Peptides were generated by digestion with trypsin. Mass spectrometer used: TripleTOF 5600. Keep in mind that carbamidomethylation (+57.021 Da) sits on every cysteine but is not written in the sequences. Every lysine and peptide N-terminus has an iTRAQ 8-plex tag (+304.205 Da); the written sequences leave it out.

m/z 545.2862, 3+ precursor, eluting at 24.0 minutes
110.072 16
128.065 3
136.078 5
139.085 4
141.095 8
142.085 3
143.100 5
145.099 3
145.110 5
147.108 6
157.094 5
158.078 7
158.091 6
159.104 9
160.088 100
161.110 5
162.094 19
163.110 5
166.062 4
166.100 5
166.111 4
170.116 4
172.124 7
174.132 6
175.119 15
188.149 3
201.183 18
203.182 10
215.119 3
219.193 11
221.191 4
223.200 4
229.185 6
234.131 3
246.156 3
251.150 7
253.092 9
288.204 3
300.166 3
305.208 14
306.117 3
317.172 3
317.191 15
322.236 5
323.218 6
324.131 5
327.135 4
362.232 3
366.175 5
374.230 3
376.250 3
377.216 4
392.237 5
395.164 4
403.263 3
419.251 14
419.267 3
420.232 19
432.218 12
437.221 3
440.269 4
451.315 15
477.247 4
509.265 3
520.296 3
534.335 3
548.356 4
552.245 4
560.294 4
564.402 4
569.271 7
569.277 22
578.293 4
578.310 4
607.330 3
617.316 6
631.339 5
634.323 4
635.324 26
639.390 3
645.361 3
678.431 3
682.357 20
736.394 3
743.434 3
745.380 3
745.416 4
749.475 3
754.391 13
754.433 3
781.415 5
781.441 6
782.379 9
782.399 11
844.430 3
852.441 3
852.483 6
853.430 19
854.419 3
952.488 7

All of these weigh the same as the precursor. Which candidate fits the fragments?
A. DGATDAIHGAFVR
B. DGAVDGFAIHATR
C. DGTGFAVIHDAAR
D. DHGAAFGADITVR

Selected: C, DGTGFAVIHDAAR. Count the b and y ions that match: 2 for A, 2 for B, 14 for C and 2 for D.

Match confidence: almost certain
Fragment ions: 635.324 is b4, 569.277 is y5, 682.357 is y6, 853.430 is b6, 420.232 is b1, 110.072 is immonium H, 317.191 is y3, 175.119 is y1, 432.218 is y4, 782.399 is b5, 952.488 is b7, 781.441 is y7, 617.316 is b4-H2O, 158.091 is y1-NH3, 852.483 is y8, 366.175 is IHD internal, 324.131 is HDA internal, 392.237 is a1, 560.294 is b3-H2O, 578.310 is b3, 552.245 is y5-NH3, 395.164 is HDAA internal, 300.166 is y3-NH3, 246.156 is y2, 607.330 is a4